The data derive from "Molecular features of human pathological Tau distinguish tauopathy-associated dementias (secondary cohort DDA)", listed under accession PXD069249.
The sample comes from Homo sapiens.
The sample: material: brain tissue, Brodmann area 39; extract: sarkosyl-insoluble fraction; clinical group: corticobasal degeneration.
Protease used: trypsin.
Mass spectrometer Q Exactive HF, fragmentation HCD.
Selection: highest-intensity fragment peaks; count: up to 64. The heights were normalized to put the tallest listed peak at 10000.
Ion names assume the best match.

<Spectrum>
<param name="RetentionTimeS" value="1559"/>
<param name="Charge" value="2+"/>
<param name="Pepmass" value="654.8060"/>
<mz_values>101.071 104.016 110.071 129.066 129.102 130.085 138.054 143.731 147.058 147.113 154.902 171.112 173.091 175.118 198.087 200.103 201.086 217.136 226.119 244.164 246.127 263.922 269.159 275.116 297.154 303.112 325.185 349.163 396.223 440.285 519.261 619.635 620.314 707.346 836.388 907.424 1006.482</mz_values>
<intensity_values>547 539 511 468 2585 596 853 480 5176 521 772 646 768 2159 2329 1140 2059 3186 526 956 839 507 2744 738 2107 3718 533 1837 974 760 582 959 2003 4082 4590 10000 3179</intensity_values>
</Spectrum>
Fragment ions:
101.071	a2
129.066	b2
171.112	int(VA)
173.091	int(TA)
175.118	y1
201.086	int(AE)
275.116	a3
303.112	b3
349.163	y2
519.261	y4
620.314	y5
707.346	y6
836.388	y7
907.424	y8
1006.482	y9
Peptide matches: {"AGC[Propionamide]VAESTAVC[Propionamide]R": "99%"}
PTMs: propionamide on C3 and propionamide on C11
Monoisotopic mass: 1307.5962 Da
Mass error: +0.9 ppm
Explained intensity: 56%
Bond coverage: 9 of 11
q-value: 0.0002
Taxon: Homo sapiens
Observed mass: 1307.597 Da